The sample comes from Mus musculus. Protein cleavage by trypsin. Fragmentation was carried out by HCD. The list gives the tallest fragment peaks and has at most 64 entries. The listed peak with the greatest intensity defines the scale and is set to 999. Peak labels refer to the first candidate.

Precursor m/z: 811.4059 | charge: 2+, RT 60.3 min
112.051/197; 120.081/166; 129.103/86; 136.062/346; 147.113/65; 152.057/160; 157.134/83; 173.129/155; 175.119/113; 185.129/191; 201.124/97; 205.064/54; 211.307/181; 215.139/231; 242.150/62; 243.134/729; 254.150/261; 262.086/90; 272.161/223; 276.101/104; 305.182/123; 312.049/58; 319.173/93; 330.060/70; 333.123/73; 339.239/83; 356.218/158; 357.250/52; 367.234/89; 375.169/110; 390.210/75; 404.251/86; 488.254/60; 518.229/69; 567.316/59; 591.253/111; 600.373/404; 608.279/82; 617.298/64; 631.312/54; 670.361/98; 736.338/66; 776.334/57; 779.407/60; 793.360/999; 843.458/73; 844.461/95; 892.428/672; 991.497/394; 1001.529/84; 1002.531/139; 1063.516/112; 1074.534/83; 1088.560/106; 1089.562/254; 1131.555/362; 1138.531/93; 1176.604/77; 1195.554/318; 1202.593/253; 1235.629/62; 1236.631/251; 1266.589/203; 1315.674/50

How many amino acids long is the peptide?
Length: 15 residues.

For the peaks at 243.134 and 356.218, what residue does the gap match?
The peaks are 113.084 apart, matching leucine or isoleucine (L/I) with residue mass 113.084.

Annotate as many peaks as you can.
175.119 = y1 +R, 319.173 = y3 +GS, 390.210 = y4 +A, 608.279 = y5 +W(diox), 736.338 = y6 +Q, 793.360 = y7 +G, 892.428 = y8 +V, 991.497 = y9 +V, 1138.531 = y10 +M(ox), 1195.554 = y11 +G, 1266.589 = y12 +A, 243.134 = b2 +LE, 356.218 = b3 +I, 631.312 = b6 +AGM(ox), 591.253 = y5-NH3, 776.334 = y7-NH3, 1074.534 = y10-CH4SO, 1131.555 = y11-CH4SO, 1202.593 = y12-CH4SO, 1315.674 = y13-CH4SO, 567.316 = b6-CH4SO, 215.139 = a2, 779.407 = prec-CH4SO++, 157.134 = internal-IA-CO, 185.129 = internal-IA, 205.064 = internal-GM(ox), 242.150 = internal-IAG, 276.101 = internal-AGM(ox), 375.169 = internal-AGM(ox)V

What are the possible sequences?
LEIAGM(ox)VVGQW(diox)AGSR [high]

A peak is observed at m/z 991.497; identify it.
m/z 991.497 is labelled y9, which refers to the last 9 residues (VVGQWAGSR), charge 1+.

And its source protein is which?
Constitutive coactivator of PPAR-gamma-like protein 2 (Fam120c, Q8C3F2), residues 953 to 967.

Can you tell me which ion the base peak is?
The signal at m/z 793.360 corresponds to y7, namely the last 7 residues (GQWAGSR), charge 1+.

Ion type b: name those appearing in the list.
b2, b3 and b6.